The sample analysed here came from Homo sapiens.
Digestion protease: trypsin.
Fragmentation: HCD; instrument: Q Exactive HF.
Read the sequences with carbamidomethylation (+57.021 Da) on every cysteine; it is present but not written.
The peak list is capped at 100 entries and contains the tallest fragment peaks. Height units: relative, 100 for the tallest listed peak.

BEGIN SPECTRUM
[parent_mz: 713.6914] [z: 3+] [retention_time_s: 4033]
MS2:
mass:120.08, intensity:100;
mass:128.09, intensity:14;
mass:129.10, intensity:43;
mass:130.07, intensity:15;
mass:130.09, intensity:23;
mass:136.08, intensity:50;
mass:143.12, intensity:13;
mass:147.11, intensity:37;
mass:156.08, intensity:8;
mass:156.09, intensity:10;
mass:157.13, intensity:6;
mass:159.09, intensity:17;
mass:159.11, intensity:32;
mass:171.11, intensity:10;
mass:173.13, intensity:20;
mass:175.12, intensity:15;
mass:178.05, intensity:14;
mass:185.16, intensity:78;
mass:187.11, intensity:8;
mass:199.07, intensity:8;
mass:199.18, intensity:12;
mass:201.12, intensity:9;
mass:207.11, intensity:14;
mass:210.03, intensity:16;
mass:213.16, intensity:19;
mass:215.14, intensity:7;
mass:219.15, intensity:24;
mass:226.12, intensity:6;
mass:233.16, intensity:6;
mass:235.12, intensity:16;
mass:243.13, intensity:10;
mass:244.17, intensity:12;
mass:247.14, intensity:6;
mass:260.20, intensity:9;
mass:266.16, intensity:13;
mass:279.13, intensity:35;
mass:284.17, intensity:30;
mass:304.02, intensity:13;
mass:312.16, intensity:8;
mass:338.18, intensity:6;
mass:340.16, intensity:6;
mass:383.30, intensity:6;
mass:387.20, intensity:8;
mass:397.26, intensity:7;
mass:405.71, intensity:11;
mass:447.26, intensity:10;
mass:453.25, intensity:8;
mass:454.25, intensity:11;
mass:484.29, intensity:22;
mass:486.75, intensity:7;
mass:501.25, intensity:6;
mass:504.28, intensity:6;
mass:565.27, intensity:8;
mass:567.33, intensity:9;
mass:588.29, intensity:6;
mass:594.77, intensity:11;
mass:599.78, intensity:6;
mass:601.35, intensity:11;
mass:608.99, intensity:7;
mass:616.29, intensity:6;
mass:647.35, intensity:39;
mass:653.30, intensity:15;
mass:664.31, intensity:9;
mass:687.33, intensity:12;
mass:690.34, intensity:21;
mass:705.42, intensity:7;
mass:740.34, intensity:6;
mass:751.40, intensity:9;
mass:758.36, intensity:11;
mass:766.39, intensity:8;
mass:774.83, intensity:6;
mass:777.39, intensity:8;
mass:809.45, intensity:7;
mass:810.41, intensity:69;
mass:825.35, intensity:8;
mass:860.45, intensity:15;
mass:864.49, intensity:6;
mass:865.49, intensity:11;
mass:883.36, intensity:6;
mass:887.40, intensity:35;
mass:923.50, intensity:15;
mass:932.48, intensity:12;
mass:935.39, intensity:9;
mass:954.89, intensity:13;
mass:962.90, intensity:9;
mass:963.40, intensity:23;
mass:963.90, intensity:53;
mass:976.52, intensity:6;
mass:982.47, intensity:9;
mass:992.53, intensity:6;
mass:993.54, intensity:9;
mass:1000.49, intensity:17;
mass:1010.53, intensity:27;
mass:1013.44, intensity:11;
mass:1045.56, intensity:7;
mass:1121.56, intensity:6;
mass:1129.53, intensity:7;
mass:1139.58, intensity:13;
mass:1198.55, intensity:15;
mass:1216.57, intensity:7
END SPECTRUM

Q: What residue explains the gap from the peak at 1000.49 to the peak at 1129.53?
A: The gap is 129.04, which matches glutamate (E), residue mass 129.04.

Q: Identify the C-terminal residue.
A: Residue: lysine (K).

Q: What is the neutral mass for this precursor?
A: Using (m/z − 1.00728) × 3, the mass is 2138.052 Da.

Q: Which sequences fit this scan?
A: FSPHFAAELESIYYSLHK (prob. 0.99)

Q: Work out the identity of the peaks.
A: 120.08 = imm(F); 129.10 = y1-H2O; 130.09 = y1-NH3; 136.08 = imm(Y); 147.11 = y1; 207.11 = a2; 266.16 = y2-H2O; 284.17 = y2; 338.18 = internal SLH; 397.26 = y3; 405.71 = y6^2; 453.25 = y7-H2O^2; 484.29 = y4; 501.25 = internal YSLH; 565.27 = b10^2; 588.29 = a5; 599.78 = b11-H2O^2; 616.29 = b5; 647.35 = y5; 653.30 = internal PHFAAE; 687.33 = b6; 758.36 = b7; 810.41 = y6; 887.40 = b8; 923.50 = y7; 992.53 = y8-H2O; 1000.49 = b9; 1010.53 = y8; 1121.56 = y9-H2O; 1129.53 = b10; 1139.58 = y9; 1198.55 = b11-H2O; 1216.57 = b11